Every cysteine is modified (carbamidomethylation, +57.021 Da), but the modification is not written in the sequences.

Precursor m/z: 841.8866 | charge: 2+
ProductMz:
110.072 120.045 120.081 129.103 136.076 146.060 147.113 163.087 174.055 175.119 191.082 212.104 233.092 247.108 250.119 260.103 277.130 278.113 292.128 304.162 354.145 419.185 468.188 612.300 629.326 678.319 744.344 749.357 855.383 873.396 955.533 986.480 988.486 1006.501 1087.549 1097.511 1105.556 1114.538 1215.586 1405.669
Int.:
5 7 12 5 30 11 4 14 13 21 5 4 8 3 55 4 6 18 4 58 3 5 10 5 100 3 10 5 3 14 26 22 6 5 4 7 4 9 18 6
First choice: NYW(kyn)TQLEDPLDER
Probability: 90%
Calculated monoisotopic mass: 1681.7584 Da
Error: +0.2 ppm
Explained intensity: 71%
Bond coverage: 9 of 12
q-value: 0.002
From protein: Uncharacterized protein (A0A191T7W2)
Protein positions: 102-114
Observed mass: 1681.759 Da
Order not fixed by the main ion series: N1-Y2, E7-D8, P9-L10
Ion assignments: 136.076 = imm(Y) | 175.119 = y1 | 250.119 = a2 | 260.103 = b2-H2O | 278.113 = b2 | 292.128 = W(kyn)T internal | 304.162 = y2 | 354.145 = YW(kyn) internal | 419.185 = y3 | 468.188 = b3 | 612.300 = y5-NH3 | 629.326 = y5 | 855.383 = y7-H2O | 873.396 = y7 | 986.480 = y8 | 1097.511 = y9-NH3 | 1114.538 = y9 | 1215.586 = y10 | 1405.669 = y11

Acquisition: Organisms in this study: Spodoptera frugiperda and Trichoplusia ni. Recorded for this sample: strain: Sf21; material: cells; extract: tryptic peptides, high pH reversed-phase prefractionated; method: MaxQuant Andromeda peak list, HCD FTMS. Digestion was done with trypsin. Note that fragments of known charge are reported as if singly charged.